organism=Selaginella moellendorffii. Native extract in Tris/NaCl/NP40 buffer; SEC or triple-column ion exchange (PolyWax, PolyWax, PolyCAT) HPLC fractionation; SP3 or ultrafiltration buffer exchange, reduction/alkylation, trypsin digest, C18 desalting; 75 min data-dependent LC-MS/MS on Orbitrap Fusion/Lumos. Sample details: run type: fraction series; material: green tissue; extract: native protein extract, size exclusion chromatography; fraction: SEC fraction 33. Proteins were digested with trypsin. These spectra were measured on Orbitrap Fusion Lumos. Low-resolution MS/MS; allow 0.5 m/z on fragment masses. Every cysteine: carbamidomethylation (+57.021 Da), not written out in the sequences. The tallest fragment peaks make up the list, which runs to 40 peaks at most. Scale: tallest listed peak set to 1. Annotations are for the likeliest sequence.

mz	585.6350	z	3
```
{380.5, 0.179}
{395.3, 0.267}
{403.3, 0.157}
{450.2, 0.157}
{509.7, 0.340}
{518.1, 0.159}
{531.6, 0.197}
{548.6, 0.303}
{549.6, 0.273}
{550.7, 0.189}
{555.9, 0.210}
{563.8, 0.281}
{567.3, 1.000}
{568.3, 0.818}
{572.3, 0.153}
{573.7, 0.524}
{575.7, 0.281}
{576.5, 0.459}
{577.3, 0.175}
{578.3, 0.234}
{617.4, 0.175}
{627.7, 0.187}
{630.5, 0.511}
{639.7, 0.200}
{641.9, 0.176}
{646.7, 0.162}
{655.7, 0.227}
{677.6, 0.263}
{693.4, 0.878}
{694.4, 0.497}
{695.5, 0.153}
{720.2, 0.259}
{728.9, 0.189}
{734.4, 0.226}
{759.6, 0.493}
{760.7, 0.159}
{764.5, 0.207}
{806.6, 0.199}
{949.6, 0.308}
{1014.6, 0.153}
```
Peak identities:
- y(3), 450.2
- y(4), 578.3
- y(5), 693.4
- y(6), 806.6
- y(10)++, 655.7
- y(11)++, 728.9
- b(7), 759.6
- b(7)++, 380.5
- b(8), 949.6
- b(6) or y(10)-H2O++, 646.7
- y(5) isotope, 694.4
- b(7) isotope, 760.7
Peptide: LGQFSLLW(kyn)IDQM(ox)QR
ID confidence: very likely, 90%
Mods: oxidation to kynurenine on W8 and oxidation on M12; Elemental formula: C78H123N21O23S; Theoretical neutral mass: 1753.8821 Da; Mass error: +0.6 ppm